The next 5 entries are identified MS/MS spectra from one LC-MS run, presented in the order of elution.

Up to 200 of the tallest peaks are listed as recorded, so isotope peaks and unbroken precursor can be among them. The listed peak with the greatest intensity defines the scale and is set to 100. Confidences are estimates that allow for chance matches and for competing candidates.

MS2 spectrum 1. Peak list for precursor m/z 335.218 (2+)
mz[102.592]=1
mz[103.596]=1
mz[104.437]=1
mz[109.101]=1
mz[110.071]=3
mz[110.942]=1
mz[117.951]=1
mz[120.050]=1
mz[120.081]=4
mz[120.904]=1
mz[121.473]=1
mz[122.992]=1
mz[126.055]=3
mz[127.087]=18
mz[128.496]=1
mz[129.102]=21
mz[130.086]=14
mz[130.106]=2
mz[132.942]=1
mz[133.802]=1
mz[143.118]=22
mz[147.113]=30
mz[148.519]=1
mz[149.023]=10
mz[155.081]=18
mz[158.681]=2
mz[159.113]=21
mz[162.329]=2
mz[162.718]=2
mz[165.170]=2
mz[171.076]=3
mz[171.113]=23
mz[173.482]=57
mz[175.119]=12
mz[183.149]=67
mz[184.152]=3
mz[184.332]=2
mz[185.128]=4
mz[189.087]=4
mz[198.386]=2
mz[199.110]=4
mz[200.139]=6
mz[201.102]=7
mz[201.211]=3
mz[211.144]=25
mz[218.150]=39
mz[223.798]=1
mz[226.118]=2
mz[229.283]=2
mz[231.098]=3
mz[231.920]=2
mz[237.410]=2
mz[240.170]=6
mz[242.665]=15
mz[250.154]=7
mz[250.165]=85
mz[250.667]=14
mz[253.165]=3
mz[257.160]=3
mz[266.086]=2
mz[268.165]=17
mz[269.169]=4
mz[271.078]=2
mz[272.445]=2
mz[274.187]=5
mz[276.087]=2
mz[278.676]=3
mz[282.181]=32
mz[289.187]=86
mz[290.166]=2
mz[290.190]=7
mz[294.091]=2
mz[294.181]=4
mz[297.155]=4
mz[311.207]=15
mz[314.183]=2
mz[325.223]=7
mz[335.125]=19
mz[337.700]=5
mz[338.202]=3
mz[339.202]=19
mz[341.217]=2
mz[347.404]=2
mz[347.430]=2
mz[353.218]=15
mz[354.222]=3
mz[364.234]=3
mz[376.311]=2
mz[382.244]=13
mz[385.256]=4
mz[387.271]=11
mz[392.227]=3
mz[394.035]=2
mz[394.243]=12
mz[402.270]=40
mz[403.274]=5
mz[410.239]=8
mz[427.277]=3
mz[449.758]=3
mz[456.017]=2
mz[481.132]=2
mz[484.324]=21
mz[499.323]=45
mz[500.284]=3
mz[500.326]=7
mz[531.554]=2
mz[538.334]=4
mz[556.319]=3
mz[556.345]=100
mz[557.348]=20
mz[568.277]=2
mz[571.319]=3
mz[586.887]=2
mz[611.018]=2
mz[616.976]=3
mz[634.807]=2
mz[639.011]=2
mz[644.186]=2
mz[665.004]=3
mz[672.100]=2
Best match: LGPIAAK (very high, 98%)
Matched peaks:
y1	147.113
y2	218.150
y3	289.187
y4	402.270
y5	499.323
y5^2	250.165
y6	556.345
y6^2	278.676
b2	171.113
b3	268.165
y1-18	129.102
y1-17	130.086
y2-18	200.139
b3-18	250.154
a2	143.118
a3	240.170
int GP-28	127.087
int GP	155.081
int PI-28	183.149
int IA	185.128
int PI	211.144
int PIA	282.181
int GPIA	339.202
int PIAA	353.218
y1-18 iso1	130.106
int PI-28 iso1	184.152
y5^2 iso1	250.667
b3 iso1	269.169
y3 iso1	290.190
int PIAA iso1	354.222
y4 iso1	403.274
y5 iso1	500.326
y6 iso1	557.348

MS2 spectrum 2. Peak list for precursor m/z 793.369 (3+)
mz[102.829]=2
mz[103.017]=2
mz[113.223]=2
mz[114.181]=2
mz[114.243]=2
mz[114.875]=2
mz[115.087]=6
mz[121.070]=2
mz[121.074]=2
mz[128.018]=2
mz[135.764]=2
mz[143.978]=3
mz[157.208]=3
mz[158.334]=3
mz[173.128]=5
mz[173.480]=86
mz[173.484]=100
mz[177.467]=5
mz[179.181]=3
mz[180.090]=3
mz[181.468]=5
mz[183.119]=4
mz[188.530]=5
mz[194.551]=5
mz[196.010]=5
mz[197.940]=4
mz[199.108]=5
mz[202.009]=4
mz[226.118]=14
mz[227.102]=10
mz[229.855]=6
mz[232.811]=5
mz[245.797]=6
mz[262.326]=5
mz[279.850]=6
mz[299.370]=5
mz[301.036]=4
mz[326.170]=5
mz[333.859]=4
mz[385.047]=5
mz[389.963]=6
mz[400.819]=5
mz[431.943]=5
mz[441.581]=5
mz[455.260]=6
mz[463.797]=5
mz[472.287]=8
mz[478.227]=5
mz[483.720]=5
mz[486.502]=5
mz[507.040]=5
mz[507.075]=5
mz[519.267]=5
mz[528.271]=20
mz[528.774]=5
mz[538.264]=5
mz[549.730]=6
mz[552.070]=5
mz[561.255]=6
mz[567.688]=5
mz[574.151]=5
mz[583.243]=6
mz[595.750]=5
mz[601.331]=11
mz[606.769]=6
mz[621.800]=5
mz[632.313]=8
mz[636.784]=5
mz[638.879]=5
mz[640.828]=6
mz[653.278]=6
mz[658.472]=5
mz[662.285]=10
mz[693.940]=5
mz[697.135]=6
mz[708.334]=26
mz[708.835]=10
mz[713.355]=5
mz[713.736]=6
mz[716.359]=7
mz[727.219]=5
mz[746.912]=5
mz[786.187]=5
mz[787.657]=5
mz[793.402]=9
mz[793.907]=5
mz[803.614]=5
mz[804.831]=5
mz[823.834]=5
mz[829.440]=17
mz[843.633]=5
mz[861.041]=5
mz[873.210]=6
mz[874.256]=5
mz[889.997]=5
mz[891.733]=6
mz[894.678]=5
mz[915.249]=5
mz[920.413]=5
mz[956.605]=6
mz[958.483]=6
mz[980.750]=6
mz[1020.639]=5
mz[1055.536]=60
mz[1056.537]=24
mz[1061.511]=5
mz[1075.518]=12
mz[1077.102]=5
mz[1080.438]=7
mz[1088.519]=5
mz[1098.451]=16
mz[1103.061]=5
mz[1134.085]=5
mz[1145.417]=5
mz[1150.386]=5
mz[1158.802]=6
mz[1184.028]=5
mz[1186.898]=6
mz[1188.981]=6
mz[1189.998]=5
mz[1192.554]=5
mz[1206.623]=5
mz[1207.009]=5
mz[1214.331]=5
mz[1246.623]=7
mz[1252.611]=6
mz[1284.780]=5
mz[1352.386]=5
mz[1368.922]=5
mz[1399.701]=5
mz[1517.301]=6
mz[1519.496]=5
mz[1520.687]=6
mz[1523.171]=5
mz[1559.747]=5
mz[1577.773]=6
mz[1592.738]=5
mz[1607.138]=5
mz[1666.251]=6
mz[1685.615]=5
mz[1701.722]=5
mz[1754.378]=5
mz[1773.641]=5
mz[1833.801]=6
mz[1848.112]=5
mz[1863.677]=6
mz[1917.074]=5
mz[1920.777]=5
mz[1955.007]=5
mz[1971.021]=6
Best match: SDPLADHTTC(cam)PQPELDEPSIR (high, 90%)
Matched peaks:
y4	472.287
y5	601.331
y6	716.359
y7	829.440
y8	958.483
y9	1055.536
y9^2	528.271
y11^2	640.828
y19^2	1088.519
b10	1098.451
b10^2	549.730
b12^2	662.285
y4-17	455.260
y9-18^2	519.267
y11-17^2	632.313
b9-18	920.413
b10-18	1080.438
b12-18^2	653.278
int DPL	326.170
y9^2 iso1	528.774
y9 iso1	1056.537

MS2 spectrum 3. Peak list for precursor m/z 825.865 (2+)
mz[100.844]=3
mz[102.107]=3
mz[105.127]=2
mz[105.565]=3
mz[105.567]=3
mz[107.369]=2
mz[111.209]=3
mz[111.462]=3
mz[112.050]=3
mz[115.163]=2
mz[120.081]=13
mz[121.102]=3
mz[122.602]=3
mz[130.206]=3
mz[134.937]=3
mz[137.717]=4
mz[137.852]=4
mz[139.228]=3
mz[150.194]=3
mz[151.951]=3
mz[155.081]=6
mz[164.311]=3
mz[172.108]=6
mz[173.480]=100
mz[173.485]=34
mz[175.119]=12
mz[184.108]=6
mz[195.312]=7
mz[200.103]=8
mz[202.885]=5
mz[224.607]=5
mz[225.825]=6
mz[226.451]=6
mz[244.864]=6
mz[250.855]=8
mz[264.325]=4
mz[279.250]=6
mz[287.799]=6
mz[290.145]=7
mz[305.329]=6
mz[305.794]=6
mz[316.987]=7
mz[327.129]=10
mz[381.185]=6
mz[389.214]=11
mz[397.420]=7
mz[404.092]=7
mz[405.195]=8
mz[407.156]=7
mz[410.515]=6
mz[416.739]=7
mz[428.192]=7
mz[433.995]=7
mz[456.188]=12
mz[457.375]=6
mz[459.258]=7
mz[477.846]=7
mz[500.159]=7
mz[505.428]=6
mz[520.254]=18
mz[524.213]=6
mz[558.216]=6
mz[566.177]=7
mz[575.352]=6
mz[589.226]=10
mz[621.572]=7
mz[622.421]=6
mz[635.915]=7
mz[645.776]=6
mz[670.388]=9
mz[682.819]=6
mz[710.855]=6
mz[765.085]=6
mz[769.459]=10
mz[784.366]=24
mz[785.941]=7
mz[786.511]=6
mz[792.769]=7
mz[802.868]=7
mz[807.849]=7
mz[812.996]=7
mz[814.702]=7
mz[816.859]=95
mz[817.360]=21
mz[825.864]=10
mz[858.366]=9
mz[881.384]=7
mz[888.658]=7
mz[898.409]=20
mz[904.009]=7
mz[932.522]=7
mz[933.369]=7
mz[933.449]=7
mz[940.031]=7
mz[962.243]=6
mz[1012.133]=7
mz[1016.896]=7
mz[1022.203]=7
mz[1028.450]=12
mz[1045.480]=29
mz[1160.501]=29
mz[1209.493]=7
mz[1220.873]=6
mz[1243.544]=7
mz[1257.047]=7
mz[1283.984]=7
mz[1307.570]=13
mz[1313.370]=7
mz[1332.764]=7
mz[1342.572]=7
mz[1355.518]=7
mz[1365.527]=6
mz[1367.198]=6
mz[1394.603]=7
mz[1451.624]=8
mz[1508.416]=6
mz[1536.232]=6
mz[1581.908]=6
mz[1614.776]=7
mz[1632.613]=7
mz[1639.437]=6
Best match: QAGSFDFNTYMVDR (very high, 99%)
Matched peaks:
y1	175.119
y2	290.145
y3	389.214
y4	520.254
y6	784.366
y7	898.409
y8	1045.480
y9	1160.501
y10	1307.570
y11	1394.603
y12	1451.624
b2	200.103
y7-17	881.384
y8-17	1028.450
y10-17^2	645.776
b4-17	327.129
b6-17	589.226
a2	172.108
p-18^2	816.859
p^2	825.864
int GSFD	407.156
int FDFN	524.213
Imm-F	120.081
p-18^2 iso1	817.360

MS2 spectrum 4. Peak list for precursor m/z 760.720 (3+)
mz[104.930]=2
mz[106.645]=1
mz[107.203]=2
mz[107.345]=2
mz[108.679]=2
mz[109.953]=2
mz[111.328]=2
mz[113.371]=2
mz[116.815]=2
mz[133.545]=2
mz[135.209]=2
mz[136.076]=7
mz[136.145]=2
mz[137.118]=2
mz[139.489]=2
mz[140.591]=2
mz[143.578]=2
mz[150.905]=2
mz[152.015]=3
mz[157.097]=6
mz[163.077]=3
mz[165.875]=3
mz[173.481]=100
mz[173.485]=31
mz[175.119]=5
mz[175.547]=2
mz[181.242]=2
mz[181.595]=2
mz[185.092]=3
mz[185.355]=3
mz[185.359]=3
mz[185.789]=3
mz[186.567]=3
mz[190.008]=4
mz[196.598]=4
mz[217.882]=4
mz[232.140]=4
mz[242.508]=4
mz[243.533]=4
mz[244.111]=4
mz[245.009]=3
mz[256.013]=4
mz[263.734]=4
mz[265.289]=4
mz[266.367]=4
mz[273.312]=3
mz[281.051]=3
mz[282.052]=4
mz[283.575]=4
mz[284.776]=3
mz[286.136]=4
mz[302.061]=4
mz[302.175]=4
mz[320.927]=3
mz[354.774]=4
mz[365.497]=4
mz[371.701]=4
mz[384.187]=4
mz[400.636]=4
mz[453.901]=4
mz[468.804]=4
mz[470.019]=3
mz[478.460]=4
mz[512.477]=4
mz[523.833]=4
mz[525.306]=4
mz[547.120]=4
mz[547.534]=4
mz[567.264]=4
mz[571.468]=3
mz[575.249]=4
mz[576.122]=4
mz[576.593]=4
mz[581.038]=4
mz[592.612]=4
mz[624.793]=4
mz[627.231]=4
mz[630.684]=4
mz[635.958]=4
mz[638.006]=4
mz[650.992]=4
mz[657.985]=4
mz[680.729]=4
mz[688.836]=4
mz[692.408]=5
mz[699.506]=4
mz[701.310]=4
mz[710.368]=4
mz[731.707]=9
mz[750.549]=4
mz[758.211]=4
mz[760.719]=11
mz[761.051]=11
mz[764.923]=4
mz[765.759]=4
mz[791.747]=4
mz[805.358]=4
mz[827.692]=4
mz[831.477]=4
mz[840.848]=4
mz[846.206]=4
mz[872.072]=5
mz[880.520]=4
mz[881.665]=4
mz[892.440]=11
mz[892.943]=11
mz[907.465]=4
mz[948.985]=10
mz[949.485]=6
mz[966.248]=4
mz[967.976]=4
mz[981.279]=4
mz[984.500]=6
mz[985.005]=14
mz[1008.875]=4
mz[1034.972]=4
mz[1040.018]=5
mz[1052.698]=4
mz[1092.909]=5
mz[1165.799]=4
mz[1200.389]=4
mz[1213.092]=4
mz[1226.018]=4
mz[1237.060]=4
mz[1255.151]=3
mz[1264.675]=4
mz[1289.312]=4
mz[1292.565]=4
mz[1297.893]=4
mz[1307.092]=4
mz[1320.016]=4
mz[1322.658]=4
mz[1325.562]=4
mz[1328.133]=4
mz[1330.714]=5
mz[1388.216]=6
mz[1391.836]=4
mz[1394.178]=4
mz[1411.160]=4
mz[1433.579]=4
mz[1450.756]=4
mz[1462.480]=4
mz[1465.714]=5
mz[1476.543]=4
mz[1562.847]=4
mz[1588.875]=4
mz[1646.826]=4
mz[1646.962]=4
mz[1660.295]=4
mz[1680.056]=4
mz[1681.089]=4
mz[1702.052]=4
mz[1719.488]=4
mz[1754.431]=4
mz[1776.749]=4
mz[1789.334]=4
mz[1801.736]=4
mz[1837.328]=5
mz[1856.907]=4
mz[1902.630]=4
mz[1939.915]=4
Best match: SPQALSNDHSQYFLYQLLR (high, 90%)
Matched peaks:
y1	175.119
y5	692.408
y10	1330.714
y14^2	892.440
y15^2	948.985
y16^2	984.500
y18^3	731.707
b2	185.092
b4	384.187
y11-17	1450.756
y17-17^2	1040.018
a2	157.097
p^3	760.719
Imm-Y	136.076
p^3 iso1	761.051
y14^2 iso1	892.943
y15^2 iso1	949.485
y16^2 iso1	985.005

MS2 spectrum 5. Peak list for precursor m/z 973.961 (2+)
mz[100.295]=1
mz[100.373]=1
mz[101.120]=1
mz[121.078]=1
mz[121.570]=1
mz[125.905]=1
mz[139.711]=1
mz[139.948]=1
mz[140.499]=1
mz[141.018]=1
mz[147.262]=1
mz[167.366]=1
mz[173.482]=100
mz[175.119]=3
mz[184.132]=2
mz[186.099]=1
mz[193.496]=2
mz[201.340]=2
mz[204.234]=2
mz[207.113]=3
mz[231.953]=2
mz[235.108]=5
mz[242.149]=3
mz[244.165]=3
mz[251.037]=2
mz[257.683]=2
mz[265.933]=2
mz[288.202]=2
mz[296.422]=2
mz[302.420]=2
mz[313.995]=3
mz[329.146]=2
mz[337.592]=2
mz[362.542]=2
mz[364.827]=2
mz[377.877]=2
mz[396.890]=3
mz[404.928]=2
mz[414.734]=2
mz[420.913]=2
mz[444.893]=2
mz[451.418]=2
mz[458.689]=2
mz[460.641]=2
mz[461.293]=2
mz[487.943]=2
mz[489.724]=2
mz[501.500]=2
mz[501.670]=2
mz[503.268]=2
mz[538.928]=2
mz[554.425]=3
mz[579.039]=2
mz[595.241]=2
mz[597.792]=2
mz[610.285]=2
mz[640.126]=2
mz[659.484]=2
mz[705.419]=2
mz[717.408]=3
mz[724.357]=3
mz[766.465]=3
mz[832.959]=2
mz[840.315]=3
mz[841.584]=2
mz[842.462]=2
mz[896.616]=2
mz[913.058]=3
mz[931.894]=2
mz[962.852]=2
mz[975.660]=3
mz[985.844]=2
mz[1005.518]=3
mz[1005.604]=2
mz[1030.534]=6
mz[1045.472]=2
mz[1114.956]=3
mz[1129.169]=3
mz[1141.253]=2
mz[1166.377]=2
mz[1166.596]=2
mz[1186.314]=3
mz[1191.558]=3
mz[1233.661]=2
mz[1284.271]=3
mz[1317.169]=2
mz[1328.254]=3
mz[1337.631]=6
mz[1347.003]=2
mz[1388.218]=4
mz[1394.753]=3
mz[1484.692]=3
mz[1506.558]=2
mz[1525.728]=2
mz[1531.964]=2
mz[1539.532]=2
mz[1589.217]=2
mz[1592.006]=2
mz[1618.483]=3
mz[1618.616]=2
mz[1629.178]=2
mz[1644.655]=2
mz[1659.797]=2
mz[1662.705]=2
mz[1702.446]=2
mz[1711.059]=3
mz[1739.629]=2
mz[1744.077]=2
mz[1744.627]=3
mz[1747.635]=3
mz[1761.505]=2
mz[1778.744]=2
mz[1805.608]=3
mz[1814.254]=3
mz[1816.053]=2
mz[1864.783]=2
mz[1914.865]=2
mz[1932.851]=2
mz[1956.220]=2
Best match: AYVEFFC(cam)SPEAWATLR (high, 90%)
Matched peaks:
y1	175.119
y2	288.202
y6	717.408
y9	1030.534
y11	1337.631
y12	1484.692
b2	235.108
b5	610.285
a2	207.113

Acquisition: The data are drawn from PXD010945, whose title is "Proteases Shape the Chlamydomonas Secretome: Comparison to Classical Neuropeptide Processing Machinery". The biological source of the sample is Chlamydomonas reinhardtii. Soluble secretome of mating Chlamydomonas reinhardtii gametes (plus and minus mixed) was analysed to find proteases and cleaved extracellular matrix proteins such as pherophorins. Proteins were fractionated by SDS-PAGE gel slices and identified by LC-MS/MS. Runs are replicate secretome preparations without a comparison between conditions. Soluble mating secretome separated by SDS-PAGE, gel slices in-gel digested with trypsin; nanoUPLC C18 reversed-phase, 3-35% acetonitrile gradient, Orbitrap Fusion DDA; Mascot search. The sample: material: soluble secretome of mating gametes; extract: SDS-PAGE gel slice, tryptic digest. Proteolytic enzyme: trypsin. Instrument: Orbitrap Fusion; fragmentation: HCD.